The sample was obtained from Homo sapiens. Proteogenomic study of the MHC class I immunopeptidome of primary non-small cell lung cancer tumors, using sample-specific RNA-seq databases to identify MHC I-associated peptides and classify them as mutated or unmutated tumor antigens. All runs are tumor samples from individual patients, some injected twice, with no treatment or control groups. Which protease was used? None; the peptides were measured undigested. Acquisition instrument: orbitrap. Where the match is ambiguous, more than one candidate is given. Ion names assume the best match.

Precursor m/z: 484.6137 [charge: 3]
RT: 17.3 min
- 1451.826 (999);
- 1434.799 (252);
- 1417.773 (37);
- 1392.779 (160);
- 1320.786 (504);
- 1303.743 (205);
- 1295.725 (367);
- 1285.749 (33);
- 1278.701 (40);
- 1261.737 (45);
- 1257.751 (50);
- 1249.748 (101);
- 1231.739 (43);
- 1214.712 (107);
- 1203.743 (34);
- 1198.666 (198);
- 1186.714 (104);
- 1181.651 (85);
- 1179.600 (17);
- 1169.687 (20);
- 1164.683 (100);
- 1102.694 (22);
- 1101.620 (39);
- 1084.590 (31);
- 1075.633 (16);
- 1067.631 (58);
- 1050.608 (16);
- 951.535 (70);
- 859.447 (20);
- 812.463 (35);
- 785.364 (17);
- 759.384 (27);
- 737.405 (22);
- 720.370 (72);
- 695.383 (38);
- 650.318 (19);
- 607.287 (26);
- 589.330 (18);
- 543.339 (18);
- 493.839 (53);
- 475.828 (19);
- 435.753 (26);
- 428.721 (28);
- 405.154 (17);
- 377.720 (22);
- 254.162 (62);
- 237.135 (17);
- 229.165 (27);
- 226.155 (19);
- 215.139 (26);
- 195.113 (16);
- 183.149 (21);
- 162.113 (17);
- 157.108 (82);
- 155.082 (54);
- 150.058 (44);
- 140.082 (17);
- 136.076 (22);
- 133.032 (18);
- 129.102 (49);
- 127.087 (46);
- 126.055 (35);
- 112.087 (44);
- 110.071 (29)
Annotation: [(1451.826, "p+"), (1295.725, "y11+"), (1198.666, "y10+"), (1214.712, "b10-NH3+"), (1181.651, "y10-NH3+"), (720.370, "y6+"), (254.162, "b2+"), (112.087, "Imm-R-NH3"), (150.058, "y1+"), (1231.739, "b10+"), (1278.701, "y11-NH3+"), (1101.620, "y9+"), (1203.743, "a10+"), (1285.749, "b11-NH3+"), (1084.590, "y9-NH3+"), (607.287, "y5+"), (1102.694, "b9+"), (859.447, "y7-NH3+"), (543.339, "b9-NH3++"), (237.135, "b2-NH3+")]
Match: RPPPKRLTREAM (secure, 99%)
Mods: none; Formula: C62H110N22O16S; Precursor error: +0.1 ppm; Explained intensity: 47%; Protein match: Recombining binding protein suppressor of hairless (RBPJ, Q06330); Species: Homo sapiens